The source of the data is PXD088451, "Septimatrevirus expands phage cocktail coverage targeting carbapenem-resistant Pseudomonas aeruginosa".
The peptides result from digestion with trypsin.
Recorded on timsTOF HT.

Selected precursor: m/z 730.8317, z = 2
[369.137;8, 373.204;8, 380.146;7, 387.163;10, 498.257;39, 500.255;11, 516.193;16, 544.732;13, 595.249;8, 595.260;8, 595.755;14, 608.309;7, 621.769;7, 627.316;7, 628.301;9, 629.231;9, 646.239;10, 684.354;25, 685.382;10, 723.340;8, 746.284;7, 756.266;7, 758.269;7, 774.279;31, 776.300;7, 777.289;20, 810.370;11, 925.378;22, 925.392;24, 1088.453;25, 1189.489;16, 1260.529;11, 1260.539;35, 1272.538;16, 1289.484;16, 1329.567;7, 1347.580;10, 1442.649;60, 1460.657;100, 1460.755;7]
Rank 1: LSATYDSDFEAGGK (secure)
Elemental formula: C63H93N15O25
Matched intensity: 43%
Bonds covered: 8 of 13
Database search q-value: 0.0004
Fragment ions: 373.204 b4+ | 380.146 int(TYD) | 544.732 y10++ | 595.249 y11++ | 608.309 y6+ | 621.769 y12-H2O++ | 723.340 y7+ | 810.370 y8+ | 925.392 y9+ | 1088.453 y10+ | 1189.489 y11+ | 1260.539 y12+ | 1329.567 y13-H2O+ | 1347.580 y13+ | 1460.657 precursor+